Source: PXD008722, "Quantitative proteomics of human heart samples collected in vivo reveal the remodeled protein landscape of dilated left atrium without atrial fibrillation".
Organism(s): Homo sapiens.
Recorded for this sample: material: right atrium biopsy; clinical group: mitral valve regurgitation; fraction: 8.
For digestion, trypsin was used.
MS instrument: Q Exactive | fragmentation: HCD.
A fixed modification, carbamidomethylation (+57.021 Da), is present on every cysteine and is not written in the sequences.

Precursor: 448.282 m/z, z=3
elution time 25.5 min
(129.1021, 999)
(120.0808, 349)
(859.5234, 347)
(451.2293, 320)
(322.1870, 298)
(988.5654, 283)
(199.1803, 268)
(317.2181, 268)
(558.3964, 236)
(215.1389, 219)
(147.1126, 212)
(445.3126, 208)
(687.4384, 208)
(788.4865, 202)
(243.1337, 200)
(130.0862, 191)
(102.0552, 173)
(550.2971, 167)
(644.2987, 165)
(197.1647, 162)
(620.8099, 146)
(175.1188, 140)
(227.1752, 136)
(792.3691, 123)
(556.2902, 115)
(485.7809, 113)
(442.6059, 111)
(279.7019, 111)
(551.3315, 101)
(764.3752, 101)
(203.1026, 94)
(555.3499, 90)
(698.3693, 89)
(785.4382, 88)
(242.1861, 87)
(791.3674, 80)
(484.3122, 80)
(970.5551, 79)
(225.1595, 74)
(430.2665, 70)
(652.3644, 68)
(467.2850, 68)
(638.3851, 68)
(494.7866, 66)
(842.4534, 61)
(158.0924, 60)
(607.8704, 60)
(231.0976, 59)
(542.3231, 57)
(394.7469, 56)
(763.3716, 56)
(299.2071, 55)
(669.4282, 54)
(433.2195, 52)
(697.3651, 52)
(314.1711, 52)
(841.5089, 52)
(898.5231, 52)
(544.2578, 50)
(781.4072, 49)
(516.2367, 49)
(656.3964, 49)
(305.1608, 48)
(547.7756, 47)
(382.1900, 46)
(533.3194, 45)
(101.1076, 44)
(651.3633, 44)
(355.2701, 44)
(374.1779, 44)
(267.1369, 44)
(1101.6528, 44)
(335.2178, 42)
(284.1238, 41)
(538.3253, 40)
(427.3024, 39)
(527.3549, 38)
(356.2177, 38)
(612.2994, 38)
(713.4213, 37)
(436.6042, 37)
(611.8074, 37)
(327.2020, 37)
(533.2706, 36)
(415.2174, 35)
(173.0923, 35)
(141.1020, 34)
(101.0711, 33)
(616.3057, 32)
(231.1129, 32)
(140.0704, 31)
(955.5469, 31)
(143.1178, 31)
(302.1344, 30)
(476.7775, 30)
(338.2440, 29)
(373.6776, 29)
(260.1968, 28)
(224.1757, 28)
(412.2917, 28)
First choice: KLLEATELKGIK 0.99
Intensity explained: 64%
Source protein: Spectrin alpha chain, non-erythrocytic 1 (SPTAN1, Q13813)
Species: Homo sapiens
Observed mass: 1341.824 Da
Order not fixed by the main ion series: none
Matched peaks: 101.1076 a_1 | 102.0552 immonium E | 129.1021 y_1-H2O | 130.0862 y_1-NH3 | 147.1126 y_1 | 173.0923 int(AT) | 199.1803 int(LL-CO) | 215.1389 int(LE-CO) | 224.1757 b_2-H2O | 225.1595 b_2-NH3 | 227.1752 int(LL) | 242.1861 b_2 | 243.1337 int(LE) | 260.1968 y_2 | 279.7019 y_5 2+ | 284.1238 int(EAT-H2O) | 299.2071 y_3-H2O | 302.1344 int(EAT) | 314.1711 int(LEA) | 317.2181 y_3 | 335.2178 y_6-H2O 2+ | 338.2440 b_3-NH3 | 355.2701 b_3 | 356.2177 int(LLE) | 394.7469 y_7 2+ | 412.2917 int(LKGI) | 415.2174 int(LEAT) | 427.3024 y_4-H2O | 430.2665 y_8 2+ | 442.6059 p-NH3 3+ | 445.3126 y_4 | 467.2850 b_4-NH3 | 484.3122 b_4 | 485.7809 y_9-H2O 2+ | 494.7866 y_9 2+ | 527.3549 a_5 | 533.3194 b_10-H2O 2+ | 538.3253 b_5-NH3 | 542.3231 b_10 2+ | 551.3315 y_10 2+ | 555.3499 b_5 | 558.3964 y_5 | 607.8704 y_11 2+ | 638.3851 b_6-H2O | 656.3964 b_6 | 669.4282 y_6-H2O | 687.4384 y_6 | 785.4382 b_7 | 788.4865 y_7 | 841.5089 y_8-H2O | 859.5234 y_8 | 898.5231 b_8 | 970.5551 y_9-H2O | 988.5654 y_9 | 1101.6528 y_10
Probably co-isolated: TEREQFVEFR/3 at m/z 447.56, with 175.1188 y_1 | 231.0976 b_2 | 322.1870 y_2 | 451.2293 y_3 | 516.2367 b_4 | 550.2971 y_4 | 644.2987 b_5 | 697.3651 y_5 | 791.3674 b_6